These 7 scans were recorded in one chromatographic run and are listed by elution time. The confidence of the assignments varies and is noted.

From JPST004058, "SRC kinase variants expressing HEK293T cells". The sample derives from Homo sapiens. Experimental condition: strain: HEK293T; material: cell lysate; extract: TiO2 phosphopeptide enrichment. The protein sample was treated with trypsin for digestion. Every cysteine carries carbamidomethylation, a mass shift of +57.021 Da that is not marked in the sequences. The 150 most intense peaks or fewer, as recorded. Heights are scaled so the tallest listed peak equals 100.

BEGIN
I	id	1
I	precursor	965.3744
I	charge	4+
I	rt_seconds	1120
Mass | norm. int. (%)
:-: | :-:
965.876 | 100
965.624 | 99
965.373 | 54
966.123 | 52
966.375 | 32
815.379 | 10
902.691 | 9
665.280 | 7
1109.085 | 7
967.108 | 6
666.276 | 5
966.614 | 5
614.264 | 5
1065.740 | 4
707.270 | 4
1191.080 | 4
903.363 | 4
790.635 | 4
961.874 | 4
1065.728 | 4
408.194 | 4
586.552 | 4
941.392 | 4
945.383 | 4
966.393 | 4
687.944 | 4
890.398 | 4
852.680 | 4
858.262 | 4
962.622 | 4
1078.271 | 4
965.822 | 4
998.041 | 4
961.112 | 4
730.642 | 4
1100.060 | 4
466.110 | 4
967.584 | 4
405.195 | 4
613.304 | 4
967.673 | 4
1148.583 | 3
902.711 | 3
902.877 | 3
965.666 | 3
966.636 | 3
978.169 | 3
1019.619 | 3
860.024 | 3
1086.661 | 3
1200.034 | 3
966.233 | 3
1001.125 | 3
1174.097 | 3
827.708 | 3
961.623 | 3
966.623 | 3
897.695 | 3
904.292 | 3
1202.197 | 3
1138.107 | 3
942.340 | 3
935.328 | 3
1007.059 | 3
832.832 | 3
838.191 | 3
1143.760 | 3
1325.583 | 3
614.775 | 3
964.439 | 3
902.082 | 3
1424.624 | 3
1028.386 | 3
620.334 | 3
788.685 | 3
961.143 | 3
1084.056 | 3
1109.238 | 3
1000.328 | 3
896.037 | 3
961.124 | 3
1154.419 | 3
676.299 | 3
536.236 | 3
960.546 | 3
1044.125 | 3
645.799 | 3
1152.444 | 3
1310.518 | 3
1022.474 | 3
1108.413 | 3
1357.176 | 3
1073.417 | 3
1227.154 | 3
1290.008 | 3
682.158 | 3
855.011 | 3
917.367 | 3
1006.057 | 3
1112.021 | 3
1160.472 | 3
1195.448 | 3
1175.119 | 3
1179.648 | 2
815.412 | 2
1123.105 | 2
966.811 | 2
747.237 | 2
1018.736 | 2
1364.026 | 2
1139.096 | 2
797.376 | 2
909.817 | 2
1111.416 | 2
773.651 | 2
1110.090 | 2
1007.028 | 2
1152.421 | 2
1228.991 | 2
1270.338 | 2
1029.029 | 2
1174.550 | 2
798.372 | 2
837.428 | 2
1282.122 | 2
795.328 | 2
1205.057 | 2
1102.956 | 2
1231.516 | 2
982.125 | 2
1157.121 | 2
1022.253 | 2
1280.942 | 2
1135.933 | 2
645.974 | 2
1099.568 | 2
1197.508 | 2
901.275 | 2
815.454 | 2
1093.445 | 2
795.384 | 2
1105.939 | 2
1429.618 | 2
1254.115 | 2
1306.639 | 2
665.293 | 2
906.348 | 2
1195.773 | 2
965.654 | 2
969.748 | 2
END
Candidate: RLEGT[Phospho]EHRQDNDTGNEEQEEEEDDEEEMEEK
Certainty: 0.65
Competing matches: RLEGTEHRQDNDT[Phospho]GNEEQEEEEDDEEEMEEK (0.25)
Same sequence; the site is what is uncertain.
Matched peaks (best match):
965.624	precursor++++ isotope
965.373	precursor++++
902.691	b22+++
665.280	y5
903.363	b7
687.944	b17+++
961.112	precursor-NH3++++
730.642	b18+++
405.195	y3
1028.386	y16++
536.236	y4
1108.413	b27+++
773.651	b19+++
906.348	y7-NH3

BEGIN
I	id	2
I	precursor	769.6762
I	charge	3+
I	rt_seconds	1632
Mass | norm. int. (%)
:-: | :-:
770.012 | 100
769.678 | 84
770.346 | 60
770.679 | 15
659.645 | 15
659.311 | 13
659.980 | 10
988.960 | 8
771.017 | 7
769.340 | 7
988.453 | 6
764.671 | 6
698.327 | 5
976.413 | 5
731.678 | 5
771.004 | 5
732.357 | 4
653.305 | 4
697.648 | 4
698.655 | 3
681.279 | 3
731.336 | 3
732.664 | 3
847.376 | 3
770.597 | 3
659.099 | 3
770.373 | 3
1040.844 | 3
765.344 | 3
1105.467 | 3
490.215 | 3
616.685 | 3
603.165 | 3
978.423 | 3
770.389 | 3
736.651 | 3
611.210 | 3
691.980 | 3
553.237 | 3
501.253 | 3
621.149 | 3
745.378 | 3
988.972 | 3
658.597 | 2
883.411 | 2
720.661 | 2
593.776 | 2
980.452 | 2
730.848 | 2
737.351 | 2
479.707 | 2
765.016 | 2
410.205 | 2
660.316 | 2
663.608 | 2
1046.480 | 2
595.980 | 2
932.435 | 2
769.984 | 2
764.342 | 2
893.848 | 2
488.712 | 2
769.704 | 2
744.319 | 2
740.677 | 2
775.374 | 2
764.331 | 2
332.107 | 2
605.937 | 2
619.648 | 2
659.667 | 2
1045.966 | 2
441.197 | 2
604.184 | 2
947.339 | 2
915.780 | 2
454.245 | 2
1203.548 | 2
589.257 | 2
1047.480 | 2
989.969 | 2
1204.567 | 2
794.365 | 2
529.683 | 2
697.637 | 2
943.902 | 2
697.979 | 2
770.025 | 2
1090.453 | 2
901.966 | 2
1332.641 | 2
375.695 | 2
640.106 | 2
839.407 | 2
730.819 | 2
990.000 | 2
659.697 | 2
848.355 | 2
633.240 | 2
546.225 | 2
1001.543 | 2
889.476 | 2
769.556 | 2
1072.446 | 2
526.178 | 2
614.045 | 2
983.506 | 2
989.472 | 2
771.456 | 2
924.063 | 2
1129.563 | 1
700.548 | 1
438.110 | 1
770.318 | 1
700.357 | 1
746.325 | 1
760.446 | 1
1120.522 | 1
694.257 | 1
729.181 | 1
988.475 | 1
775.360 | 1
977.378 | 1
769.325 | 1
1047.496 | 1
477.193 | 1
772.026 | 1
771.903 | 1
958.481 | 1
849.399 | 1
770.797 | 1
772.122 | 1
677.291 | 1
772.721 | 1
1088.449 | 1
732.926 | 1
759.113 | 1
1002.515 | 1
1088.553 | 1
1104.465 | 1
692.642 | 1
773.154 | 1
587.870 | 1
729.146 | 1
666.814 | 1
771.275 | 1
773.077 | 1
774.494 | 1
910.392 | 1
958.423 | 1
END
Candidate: DTDPDSKPFSLQETY[Phospho]EAKR
Certainty: 0.90
PTMs: phosphorylation on Y15; Calculated monoisotopic mass: 2306.0104 Da; Precursor error: -1.6 ppm; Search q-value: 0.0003
Matched peaks:
770.012	precursor+++ isotope
769.678	precursor+++
770.346	precursor+++ 2nd isotope
659.645	y16+++ isotope
659.311	y16+++
659.980	y16+++ 2nd isotope
988.960	y16++ isotope
988.453	y16++
976.413	y7
697.648	y17+++
731.336	y18+++
847.376	y6
593.776	b11-NH3++
479.707	y7-H2O++
660.316	y16+++ 3rd isotope
893.848	b15-H2O++
488.712	y7++
332.107	b3
1045.966	y17++
1203.548	b11
697.979	y17+++ isotope
1090.453	b10
730.819	b13++
1072.446	b10-H2O
526.178	b5-H2O
746.325	y5
1104.465	y8

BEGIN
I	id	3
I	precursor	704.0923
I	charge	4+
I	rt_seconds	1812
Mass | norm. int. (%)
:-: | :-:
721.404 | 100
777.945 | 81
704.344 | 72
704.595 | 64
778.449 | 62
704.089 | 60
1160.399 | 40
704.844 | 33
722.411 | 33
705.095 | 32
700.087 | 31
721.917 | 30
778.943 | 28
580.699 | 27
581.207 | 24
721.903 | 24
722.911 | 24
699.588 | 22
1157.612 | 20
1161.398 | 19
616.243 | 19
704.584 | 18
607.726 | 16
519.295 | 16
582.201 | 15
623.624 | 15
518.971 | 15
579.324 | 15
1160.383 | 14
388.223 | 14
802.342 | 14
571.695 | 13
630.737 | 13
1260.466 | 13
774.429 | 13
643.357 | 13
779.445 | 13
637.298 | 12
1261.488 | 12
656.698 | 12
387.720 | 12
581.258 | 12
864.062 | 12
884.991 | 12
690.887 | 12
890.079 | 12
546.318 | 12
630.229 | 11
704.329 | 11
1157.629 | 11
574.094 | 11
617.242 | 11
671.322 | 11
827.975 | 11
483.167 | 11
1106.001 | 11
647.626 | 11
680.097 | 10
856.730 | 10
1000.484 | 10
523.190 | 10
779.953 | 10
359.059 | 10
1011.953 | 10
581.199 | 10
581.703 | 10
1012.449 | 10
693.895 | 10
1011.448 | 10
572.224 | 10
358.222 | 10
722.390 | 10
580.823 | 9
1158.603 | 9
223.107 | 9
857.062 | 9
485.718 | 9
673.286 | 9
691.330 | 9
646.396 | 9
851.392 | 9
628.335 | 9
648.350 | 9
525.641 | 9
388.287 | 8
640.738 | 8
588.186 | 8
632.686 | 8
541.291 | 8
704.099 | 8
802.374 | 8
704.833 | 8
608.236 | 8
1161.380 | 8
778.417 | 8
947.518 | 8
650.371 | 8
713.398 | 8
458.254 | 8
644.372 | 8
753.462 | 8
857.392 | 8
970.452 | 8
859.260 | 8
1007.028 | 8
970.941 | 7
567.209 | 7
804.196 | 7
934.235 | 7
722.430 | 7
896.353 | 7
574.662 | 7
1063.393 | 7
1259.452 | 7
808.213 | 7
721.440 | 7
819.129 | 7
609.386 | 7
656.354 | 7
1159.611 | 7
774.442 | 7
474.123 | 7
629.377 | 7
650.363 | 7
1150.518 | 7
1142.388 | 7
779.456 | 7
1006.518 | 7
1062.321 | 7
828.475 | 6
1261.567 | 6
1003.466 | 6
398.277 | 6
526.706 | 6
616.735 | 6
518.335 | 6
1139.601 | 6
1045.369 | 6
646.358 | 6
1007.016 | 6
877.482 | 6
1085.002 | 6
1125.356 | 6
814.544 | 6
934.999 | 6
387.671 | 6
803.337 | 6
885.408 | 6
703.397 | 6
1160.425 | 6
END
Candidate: VKETTY[Phospho]Y[Phospho]DVLGVKPNATQEELKK
Certainty: 0.90
PTMs: phosphorylation on Y6 and phosphorylation on Y7; Calculated monoisotopic mass: 2812.3337 Da; Precursor error: +2.3 ppm
Matched peaks:
721.404	y13++
777.945	y14++
704.344	precursor++++ isotope
704.595	precursor++++ 2nd isotope
778.449	y14++ isotope
704.089	precursor++++
1160.399	b8
704.844	precursor++++ 3rd isotope
722.411	y13++ 2nd isotope
580.699	b8++
721.903	y13++ isotope
722.911	y13++ 3rd isotope
699.588	precursor-H2O++++
1157.612	y10
1161.398	b8 isotope
518.971	y14+++
802.342	b6
571.695	b8-H2O++
630.737	b9++ isotope
774.429	y6
643.357	y11++
387.720	y6++
884.991	y16++
630.229	b9++
523.190	b7++
1011.953	b17-H2O++ isotope
581.199	b8++ isotope
581.703	b8++ 2nd isotope
1012.449	b17-H2O++ 2nd isotope
1011.448	b17-H2O++
388.287	y3
541.291	b5-H2O
458.254	b4
1007.028	y17++ isotope
1259.452	b9
1142.388	b8-H2O
1006.518	y17++
1261.567	b21-NH3++
398.277	LGVK internal
1139.601	y10-H2O
1045.369	b7
1007.016	y17++ isotope

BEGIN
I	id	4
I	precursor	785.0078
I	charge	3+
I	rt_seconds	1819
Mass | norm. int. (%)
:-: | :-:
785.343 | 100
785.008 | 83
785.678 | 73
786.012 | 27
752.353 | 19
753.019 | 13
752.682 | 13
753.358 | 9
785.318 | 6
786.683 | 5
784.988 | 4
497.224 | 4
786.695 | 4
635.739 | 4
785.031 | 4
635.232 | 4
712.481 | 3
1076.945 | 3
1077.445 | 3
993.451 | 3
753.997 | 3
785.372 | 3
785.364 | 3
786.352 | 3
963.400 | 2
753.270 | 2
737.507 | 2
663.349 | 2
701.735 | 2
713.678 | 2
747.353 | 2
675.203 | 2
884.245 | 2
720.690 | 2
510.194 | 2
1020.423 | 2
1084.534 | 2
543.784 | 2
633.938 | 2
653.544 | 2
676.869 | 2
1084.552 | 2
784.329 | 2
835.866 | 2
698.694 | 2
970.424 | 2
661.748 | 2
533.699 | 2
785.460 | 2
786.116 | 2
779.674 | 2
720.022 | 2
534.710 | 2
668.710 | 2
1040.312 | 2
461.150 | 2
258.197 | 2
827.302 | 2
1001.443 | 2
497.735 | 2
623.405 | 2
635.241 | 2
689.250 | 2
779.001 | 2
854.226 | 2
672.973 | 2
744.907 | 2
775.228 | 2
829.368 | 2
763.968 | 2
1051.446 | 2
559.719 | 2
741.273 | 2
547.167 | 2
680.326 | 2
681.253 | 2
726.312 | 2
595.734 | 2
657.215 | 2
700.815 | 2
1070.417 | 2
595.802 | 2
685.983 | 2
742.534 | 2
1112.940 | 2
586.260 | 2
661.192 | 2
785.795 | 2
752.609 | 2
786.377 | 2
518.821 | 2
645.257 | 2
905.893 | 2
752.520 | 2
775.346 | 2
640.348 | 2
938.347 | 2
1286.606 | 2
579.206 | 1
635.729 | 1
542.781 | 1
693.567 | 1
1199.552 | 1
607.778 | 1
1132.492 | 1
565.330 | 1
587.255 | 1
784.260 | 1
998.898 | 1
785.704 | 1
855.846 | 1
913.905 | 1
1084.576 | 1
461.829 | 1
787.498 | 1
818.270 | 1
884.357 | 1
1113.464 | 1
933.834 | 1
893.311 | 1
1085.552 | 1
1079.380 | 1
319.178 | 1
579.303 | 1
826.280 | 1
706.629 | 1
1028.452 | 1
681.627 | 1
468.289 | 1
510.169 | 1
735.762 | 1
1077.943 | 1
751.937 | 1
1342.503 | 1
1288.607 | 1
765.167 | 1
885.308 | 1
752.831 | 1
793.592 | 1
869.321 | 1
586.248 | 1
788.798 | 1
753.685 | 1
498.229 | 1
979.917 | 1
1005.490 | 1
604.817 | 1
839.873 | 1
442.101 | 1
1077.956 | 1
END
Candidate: RVS[Phospho]RSSFS[Phospho]SDPDESEGIPLK
Certainty: 0.10
Competing matches: RVSRS[Phospho]SFS[Phospho]SDPDESEGIPLK (0.05); RVSRSS[Phospho]FS[Phospho]SDPDESEGIPLK (0.05); RVSRSSFS[Phospho]S[Phospho]DPDESEGIPLK (0.05)
Same sequence; the site is what is uncertain.
Matched peaks (best match):
785.343	precursor+++ isotope
785.008	precursor+++
752.353	precursor-H3PO4+++
753.019	precursor-H3PO4+++ 2nd isotope
752.682	precursor-H3PO4+++ isotope
753.358	precursor-H3PO4+++ 3rd isotope
635.739	b10++ isotope
635.232	b10++
1084.552	y10
779.001	precursor-H2O+++
741.273	b12++
1286.606	y12
635.729	b10++ isotope
542.781	y10++
998.898	b17++
933.834	b16-NH3++
1085.552	y10 isotope
586.248	b10-H3PO4++

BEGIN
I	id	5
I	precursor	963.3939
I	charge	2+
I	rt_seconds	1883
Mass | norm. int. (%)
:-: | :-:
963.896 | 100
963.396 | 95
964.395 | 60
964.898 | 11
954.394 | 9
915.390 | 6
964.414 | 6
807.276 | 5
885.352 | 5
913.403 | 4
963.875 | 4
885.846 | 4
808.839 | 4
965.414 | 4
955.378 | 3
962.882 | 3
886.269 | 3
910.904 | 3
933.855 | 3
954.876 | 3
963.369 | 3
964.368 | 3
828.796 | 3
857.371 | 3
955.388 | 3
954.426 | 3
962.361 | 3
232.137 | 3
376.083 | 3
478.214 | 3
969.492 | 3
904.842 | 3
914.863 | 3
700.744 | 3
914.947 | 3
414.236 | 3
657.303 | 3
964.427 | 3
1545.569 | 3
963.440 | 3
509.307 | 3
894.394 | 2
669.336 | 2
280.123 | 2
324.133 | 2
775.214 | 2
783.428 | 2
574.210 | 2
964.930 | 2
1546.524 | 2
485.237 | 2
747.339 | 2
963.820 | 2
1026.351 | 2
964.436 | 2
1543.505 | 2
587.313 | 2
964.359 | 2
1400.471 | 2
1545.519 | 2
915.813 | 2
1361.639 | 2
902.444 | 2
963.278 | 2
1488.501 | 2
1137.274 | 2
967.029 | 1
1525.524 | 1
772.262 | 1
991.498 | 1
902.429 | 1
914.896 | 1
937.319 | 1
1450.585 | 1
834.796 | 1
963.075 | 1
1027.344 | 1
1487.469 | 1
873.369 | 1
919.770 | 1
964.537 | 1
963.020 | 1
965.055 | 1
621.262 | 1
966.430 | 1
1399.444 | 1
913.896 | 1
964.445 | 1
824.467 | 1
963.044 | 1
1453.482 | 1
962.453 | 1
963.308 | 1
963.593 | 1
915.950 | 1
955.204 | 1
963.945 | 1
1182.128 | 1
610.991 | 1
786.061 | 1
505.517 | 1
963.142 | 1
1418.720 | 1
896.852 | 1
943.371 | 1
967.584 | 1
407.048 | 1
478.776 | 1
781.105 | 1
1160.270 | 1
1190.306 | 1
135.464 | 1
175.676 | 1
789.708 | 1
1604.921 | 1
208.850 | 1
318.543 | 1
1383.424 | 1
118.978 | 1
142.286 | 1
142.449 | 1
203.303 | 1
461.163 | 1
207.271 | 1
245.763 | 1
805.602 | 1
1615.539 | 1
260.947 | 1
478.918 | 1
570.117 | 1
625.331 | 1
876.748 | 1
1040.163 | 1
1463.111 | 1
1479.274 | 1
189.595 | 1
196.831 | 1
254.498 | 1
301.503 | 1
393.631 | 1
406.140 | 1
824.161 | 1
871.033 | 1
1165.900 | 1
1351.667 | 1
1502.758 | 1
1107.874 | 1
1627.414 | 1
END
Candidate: VGLIGSCTNSSY[Phospho]EDMGR
Certainty: 0.85
Competing matches: VGLIGSCTNSS[Phospho]YEDMGR (0.10)
Same sequence; the site is what is uncertain.
PTMs: phosphorylation on Y12; Calculated monoisotopic mass: 1924.7696 Da; Precursor error: +1.9 ppm
Matched peaks (best match):
963.396	precursor++
954.394	precursor-H2O++
885.352	y15++
885.846	y15++ isotope
955.378	precursor-NH3++ isotope
954.876	precursor-NH3++
828.796	y14++
232.137	y2
478.214	y4
904.842	y16-H2O++
1545.569	b14-H2O
509.307	b6-H2O
669.336	b7-H2O
1543.505	y13
902.444	b9
1525.524	y13-H2O
772.262	y13++
937.319	y7
1399.444	y11
406.140	GSCT internal

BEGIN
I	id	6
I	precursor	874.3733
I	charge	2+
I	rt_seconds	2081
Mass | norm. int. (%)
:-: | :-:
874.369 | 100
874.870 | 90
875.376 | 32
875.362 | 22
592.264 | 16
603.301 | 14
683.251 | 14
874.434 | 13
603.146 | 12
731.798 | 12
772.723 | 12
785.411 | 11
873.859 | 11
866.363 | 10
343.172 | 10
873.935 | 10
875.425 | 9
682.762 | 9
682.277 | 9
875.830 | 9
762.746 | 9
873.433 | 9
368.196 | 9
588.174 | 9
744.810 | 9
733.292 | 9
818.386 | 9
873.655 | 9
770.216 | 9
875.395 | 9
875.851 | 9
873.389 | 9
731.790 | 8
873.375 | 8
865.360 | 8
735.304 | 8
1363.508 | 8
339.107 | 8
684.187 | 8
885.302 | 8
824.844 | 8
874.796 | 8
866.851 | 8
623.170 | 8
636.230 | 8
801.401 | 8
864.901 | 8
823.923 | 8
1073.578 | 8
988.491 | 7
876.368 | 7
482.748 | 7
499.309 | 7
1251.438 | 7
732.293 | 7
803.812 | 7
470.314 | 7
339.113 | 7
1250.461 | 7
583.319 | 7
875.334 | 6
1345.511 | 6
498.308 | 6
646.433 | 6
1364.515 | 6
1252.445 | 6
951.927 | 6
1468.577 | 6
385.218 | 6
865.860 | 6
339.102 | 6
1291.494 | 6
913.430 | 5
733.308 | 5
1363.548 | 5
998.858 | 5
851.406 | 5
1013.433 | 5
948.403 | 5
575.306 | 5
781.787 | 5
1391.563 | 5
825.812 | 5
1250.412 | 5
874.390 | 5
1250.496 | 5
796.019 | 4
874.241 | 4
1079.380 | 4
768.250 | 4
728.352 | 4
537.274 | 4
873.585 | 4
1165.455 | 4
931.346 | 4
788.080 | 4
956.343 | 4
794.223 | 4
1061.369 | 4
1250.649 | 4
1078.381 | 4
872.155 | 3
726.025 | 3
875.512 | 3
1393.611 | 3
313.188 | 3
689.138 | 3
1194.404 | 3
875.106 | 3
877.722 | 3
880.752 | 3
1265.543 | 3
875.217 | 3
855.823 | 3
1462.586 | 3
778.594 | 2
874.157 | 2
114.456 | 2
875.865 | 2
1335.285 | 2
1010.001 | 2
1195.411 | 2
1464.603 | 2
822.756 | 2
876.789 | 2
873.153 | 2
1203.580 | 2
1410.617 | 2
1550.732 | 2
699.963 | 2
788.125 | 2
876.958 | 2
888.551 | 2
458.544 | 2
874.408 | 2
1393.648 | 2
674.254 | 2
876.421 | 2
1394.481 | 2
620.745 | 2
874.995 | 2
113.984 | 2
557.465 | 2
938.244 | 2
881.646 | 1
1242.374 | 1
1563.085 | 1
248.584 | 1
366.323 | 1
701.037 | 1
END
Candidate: WVVIGDENY[Phospho]GEGSSR
Certainty: 0.90
PTMs: phosphorylation on Y9; Calculated monoisotopic mass: 1746.7250 Da; Precursor error: +4.0 ppm; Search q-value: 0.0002
Matched peaks:
874.369	precursor++
592.264	y6
731.798	y13++
866.363	precursor-H2O++ 2nd isotope
865.360	precursor-H2O++
1363.508	y12
1345.511	y12-H2O
498.308	b4
1364.515	y12 isotope
1468.577	b13-H2O
385.218	b3
865.860	precursor-H2O++ isotope
913.430	b8
1250.412	y11
1079.380	y9 isotope
931.346	y8-H2O
1061.369	y9-NH3
1078.381	y9
1462.586	y13

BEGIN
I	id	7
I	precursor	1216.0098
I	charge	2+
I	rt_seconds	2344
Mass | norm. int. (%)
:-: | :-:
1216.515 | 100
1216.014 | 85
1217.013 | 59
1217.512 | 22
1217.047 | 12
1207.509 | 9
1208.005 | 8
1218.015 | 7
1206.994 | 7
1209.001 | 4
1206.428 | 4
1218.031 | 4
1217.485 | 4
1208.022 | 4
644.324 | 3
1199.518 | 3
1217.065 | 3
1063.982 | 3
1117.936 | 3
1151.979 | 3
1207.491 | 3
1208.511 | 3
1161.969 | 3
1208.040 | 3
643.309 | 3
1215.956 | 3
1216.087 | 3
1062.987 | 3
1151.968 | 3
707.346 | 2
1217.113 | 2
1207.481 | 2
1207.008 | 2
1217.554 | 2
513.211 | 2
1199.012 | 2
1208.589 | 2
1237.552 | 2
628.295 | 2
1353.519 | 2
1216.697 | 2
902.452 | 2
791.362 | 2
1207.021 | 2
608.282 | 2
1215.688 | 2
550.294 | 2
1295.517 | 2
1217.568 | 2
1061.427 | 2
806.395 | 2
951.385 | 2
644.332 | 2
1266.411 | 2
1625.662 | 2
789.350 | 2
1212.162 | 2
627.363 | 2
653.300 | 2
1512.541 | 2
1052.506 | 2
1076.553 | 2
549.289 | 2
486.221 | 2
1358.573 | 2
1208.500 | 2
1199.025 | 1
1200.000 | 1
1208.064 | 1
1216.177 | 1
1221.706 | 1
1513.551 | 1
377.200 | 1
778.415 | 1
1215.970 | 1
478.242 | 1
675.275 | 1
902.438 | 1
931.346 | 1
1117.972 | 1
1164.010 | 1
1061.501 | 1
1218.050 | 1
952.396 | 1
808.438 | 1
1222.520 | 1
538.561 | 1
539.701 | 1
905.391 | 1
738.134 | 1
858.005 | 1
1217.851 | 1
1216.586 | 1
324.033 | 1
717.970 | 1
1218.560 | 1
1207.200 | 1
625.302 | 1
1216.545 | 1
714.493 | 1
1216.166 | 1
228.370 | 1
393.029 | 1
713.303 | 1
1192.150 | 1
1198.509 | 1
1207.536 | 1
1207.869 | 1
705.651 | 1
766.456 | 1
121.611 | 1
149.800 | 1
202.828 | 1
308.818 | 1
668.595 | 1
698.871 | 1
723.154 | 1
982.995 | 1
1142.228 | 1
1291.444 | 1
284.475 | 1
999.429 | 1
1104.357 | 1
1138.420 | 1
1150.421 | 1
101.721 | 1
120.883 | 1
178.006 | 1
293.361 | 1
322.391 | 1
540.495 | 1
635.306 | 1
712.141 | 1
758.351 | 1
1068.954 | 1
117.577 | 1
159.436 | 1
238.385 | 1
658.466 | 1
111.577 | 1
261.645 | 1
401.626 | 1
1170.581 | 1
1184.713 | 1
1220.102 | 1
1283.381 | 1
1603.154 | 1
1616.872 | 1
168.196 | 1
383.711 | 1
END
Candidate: QWNTLYLCGTDEY[Phospho]GTATETK
Certainty: 0.95
PTMs: phosphorylation on Y13; Calculated monoisotopic mass: 2430.0087 Da; Precursor error: -1.5 ppm; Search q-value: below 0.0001
Matched peaks:
1151.979	y19++
643.309	b5
707.346	y7
1207.008	precursor-H2O++
513.211	b4-NH3
1237.552	b10
1295.517	y11
1061.427	y9-H2O
806.395	b6
951.385	y16++
1625.662	y14
789.350	b6-NH3
1512.541	y13
549.289	y5
1513.551	y13 isotope
377.200	y3
478.242	y4
902.438	b7-NH3
1061.501	b8-H2O
625.302	b5-H2O